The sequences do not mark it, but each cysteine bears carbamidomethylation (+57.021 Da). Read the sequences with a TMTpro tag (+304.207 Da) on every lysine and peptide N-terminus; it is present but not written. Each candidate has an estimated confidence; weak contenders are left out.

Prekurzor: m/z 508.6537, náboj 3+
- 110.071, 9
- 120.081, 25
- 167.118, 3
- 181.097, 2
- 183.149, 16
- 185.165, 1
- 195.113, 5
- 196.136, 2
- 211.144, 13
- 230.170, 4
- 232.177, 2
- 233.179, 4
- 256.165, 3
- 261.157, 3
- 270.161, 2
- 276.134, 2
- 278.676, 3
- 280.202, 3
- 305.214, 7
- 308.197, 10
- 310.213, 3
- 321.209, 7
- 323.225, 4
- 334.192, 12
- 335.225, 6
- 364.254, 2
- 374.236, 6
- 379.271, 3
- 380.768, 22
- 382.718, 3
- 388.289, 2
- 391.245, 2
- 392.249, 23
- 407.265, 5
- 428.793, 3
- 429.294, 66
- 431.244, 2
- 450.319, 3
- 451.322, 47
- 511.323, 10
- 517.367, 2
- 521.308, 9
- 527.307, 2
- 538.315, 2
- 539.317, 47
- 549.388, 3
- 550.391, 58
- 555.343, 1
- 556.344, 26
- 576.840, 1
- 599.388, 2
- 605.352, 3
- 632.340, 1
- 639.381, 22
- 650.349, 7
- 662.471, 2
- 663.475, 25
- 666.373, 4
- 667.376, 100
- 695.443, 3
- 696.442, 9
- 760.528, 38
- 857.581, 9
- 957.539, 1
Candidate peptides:
  SFQPPLVK (confidence 99%)
Modified residues: only the fixed ones
Formula: C60[13C]14H120N12[15N]4O17
Monoisotopic mass: 1522.9368 Da
Precursor mass error: +1.6 ppm
Explained intensity: 79%
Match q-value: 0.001
Order taken from the database: none
Peak assignments: 451.322 = y1 | 550.391 = y2 | 663.475 = y3 | 760.528 = y4 | 380.768 = y4++ | 857.581 = y5 | 429.294 = y5++ | 392.249 = b1 | 539.317 = b2 | 667.376 = b3 | 521.308 = b2-H2O | 650.349 = b3-NH3 | 957.539 = b6-NH3 | 364.254 = a1 | 511.323 = a2 | 639.381 = a3 | 167.118 = internal PP-CO | 183.149 = internal PL-CO | 195.113 = internal PP | 211.144 = internal PL | 276.134 = internal FQ | 308.197 = internal PPL | 310.213 = internal PLV | 407.265 = internal PPLV | 120.081 = immonium F | 305.214 = intact tag

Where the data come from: The biological material was derived from Mus musculus. Sample conditions: extract: streptavidin-enriched biotinylated proteins; fraction: fraction 1. The digesting enzyme was trypsin. Precursors were fragmented using HCD.